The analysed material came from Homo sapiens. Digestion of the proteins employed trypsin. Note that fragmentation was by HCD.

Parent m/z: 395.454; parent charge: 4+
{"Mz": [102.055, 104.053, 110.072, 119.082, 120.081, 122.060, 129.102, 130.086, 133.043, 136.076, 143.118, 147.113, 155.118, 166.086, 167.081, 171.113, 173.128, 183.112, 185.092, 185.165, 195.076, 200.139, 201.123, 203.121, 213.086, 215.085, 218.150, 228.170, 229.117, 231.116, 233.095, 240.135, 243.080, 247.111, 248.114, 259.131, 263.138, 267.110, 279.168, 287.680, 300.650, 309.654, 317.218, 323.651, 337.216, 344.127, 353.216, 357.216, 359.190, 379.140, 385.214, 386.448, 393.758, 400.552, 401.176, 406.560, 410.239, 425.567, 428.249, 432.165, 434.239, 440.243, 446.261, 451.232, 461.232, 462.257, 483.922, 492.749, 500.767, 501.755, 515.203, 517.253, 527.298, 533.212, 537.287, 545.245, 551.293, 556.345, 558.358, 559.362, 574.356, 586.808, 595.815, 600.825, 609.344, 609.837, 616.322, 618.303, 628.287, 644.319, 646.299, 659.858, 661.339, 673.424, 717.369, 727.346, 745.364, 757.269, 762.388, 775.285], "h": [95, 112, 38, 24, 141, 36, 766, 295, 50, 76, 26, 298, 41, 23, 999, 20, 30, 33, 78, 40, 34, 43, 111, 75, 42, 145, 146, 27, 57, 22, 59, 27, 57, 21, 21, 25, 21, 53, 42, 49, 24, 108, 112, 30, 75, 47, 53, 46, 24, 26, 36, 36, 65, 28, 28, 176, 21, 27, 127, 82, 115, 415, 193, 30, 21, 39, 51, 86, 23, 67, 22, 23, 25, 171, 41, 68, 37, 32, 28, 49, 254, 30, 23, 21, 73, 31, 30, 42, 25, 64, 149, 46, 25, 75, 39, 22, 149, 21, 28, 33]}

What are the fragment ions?
147.113,y1 +K
218.150,y2 +A
317.218,y3 +V
446.261,y4 +E
574.356,y5 +K
287.680,y5²⁺
673.424,y6 +V
337.216,y6²⁺
393.758,y7²⁺ +I
353.216,y9³⁺ +RD
406.560,y10³⁺ +C[+57.0215]
659.858,y11²⁺ +T
440.243,y11³⁺
483.922,y12³⁺ +M
129.102,y1-H2O
130.086,y1-NH3
200.139,y2-H2O
201.123,y2-NH3
428.249,y4-H2O
556.345,y5-H2O
279.168,y5-NH3²⁺
600.825,y10-NH3²⁺
243.080,b2-H2O
344.127,b3-H2O
775.285,b6-H2O
102.055,a1
233.095,a2
357.216,internal VKE
432.165,internal C[+57.0215]RD
533.212,internal TC[+57.0215]RD
104.053,immonium M
133.043,immonium C(cam)

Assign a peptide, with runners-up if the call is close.
  EMTC[+57.0215]RDIVKEVAK (secure)

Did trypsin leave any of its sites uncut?
Count: 2. Location: after R5 and K9.